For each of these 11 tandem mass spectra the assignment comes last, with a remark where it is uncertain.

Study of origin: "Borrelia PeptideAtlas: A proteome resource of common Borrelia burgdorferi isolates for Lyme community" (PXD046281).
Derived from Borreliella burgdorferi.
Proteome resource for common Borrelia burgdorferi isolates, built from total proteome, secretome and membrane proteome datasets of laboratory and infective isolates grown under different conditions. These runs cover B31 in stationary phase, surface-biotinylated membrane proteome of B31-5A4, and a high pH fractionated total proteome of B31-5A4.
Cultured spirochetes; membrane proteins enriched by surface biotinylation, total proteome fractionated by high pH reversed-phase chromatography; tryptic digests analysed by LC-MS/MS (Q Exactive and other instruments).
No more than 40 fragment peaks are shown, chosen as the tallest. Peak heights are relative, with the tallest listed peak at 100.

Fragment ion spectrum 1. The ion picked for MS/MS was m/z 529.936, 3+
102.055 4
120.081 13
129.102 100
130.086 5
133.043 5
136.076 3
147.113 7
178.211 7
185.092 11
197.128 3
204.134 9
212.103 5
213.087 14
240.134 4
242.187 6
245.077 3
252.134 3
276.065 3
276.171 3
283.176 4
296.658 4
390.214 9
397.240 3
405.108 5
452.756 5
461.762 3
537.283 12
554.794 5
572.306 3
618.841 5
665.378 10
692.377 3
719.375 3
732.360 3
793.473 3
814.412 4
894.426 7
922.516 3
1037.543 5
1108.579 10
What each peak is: no assignments
Putative peptide: no reliable match
Neutral mass: 1586.786 Da

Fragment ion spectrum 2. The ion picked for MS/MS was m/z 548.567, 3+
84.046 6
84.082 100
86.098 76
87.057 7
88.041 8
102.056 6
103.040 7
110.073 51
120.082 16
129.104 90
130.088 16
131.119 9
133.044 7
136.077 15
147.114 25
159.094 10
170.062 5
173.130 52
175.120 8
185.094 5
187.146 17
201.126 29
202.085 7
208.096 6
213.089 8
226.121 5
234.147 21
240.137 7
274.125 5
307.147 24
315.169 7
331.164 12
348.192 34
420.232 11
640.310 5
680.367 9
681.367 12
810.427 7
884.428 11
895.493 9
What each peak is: no assignments
Putative peptide: no reliable match
Neutral mass: 1642.679 Da

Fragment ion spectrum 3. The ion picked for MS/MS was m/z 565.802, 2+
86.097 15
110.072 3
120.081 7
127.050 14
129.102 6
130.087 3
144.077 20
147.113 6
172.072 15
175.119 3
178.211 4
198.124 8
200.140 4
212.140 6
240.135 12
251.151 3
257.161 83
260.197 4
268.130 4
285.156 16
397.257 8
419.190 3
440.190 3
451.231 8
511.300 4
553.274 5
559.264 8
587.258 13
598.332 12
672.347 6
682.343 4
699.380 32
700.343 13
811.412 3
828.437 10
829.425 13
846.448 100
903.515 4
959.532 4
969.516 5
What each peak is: no assignments
Putative peptide: no reliable match
Neutral mass: 1129.589 Da

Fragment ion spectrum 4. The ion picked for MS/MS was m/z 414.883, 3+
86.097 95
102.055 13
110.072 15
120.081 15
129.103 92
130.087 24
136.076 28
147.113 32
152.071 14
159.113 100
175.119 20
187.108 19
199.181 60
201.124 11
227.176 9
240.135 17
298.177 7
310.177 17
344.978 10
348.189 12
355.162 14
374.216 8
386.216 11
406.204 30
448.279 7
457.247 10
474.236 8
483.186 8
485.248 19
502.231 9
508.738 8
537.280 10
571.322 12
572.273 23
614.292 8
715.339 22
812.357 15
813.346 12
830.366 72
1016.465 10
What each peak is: no assignments
Putative peptide: unknown
Neutral mass: 1241.627 Da

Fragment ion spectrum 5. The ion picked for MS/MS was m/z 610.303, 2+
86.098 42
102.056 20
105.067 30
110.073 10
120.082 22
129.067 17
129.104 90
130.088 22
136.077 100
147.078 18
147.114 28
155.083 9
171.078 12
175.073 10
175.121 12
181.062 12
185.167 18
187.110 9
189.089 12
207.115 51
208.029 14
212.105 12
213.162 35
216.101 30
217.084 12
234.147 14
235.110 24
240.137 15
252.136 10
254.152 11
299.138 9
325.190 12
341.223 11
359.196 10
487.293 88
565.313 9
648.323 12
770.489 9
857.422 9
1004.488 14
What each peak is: no assignments
Putative peptide: no reliable match
Neutral mass: 1218.591 Da

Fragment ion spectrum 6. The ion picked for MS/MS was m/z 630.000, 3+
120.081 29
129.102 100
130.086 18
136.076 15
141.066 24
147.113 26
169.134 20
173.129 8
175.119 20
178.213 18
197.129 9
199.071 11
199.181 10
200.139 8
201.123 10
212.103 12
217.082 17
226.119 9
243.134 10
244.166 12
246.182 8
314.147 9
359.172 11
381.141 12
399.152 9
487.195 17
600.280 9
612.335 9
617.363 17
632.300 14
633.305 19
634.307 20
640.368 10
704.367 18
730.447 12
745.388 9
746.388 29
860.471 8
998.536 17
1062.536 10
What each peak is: no assignments
Putative peptide: unidentified
Neutral mass: 1886.978 Da

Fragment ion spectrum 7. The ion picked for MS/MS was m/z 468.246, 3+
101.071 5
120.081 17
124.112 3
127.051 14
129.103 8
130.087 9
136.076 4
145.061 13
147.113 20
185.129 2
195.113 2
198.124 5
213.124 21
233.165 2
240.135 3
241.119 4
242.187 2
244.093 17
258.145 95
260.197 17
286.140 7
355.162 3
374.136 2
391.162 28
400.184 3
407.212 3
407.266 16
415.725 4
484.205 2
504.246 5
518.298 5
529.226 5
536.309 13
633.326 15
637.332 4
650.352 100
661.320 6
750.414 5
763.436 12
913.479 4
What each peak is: no assignments
Putative peptide: not identified
Neutral mass: 1401.716 Da

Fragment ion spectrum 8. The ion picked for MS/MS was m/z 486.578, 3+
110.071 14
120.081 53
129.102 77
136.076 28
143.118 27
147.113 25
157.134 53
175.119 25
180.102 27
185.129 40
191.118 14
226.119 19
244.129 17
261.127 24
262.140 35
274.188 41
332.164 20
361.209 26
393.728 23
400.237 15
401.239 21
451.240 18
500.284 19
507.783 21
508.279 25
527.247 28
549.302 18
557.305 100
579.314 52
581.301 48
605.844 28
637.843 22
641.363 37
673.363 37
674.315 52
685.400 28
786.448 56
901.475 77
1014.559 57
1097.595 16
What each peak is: no assignments
Putative peptide: no peptide assigned
Neutral mass: 1456.712 Da

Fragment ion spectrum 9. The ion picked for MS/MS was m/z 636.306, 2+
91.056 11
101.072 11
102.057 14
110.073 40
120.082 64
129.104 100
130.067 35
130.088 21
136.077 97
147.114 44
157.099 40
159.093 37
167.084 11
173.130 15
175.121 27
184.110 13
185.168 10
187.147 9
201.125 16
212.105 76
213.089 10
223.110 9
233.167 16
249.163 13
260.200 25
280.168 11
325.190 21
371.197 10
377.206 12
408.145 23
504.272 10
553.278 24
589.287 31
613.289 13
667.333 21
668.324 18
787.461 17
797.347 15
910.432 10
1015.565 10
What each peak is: no assignments
Putative peptide: unidentified
Neutral mass: 1270.597 Da

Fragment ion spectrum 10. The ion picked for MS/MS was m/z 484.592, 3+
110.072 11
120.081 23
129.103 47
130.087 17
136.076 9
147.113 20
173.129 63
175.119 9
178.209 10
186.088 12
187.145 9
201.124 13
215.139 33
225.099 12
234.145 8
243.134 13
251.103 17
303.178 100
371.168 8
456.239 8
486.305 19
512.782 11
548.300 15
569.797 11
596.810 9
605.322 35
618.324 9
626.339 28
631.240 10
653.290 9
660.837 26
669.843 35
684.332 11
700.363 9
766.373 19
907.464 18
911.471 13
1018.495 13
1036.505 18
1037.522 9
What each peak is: 371.17 = y5 2+, 548.30 = y8 2+ +KII, 605.32 = y9 2+ +N, 669.84 = y10 2+ +E, 243.13 = b2 +LE, 660.84 = b10 2+, 215.14 = a2, 110.07 = immonium H, 136.08 = immonium Y
Putative peptide: LENKIIY[Phospho]HTKI
Chance of being right: 95%
Elemental formula: C64H107N16O20P
Neutral mass: 1450.754 Da

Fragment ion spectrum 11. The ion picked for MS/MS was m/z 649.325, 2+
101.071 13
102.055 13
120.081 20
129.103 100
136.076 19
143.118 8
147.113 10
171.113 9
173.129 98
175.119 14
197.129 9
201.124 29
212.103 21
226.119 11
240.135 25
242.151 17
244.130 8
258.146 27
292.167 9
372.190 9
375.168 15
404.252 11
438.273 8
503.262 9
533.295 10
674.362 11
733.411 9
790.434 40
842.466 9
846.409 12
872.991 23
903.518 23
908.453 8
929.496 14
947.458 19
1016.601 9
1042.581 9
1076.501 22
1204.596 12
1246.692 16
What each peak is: no assignments
Putative peptide: none found
Neutral mass: 1296.635 Da